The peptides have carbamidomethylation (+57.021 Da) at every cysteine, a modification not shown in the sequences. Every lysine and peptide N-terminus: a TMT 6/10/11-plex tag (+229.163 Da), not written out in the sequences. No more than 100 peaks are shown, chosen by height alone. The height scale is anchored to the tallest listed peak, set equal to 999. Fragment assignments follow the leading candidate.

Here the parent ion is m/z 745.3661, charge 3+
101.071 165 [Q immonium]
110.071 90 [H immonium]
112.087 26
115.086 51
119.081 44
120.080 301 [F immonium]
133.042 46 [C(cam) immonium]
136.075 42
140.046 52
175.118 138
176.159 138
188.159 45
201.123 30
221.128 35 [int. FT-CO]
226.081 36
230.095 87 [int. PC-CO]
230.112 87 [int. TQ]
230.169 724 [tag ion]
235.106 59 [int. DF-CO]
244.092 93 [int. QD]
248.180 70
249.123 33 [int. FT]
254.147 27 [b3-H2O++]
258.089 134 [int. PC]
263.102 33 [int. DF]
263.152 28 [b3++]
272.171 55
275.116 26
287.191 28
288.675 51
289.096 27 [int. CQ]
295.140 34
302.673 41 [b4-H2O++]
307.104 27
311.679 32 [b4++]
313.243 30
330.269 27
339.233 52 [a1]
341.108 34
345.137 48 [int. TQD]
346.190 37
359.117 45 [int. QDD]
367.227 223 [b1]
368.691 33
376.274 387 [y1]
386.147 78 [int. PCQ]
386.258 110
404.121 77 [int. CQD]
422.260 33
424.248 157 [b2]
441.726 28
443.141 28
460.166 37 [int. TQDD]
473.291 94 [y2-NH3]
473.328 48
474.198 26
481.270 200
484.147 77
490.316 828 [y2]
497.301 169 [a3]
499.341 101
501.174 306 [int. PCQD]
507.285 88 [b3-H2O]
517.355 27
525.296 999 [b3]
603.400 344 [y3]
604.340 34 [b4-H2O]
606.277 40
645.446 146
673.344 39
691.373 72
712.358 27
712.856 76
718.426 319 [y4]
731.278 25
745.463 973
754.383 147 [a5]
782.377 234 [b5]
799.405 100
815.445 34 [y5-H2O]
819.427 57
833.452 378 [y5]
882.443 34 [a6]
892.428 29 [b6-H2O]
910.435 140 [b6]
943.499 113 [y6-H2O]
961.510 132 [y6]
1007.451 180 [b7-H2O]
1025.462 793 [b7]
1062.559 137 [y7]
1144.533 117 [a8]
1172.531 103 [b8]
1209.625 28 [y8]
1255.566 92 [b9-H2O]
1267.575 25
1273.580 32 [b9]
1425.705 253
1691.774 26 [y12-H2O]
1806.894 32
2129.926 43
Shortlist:
  HGTPCQDFTQDDINK	very high
Chemical formula: C89[13C]8H150N24[15N]2O32S; Calculated mass: 2233.0839 Da; Bond coverage: 14 of 14; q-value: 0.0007; From protein: Cadherin domain-containing protein (NEMVEDRAFT_v1g207897, A7S788); Residues: 1479-1493; Organism: Nematostella vectensis

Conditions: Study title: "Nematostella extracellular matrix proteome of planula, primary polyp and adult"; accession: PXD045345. The sample comes from Nematostella vectensis. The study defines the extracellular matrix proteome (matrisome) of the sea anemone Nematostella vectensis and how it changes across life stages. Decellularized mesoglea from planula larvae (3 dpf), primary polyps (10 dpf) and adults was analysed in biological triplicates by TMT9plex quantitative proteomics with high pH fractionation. Sample details: material: decellularized mesoglea (extracellular matrix). The proteins had been digested by trypsin. Spectra were acquired on Q Exactive.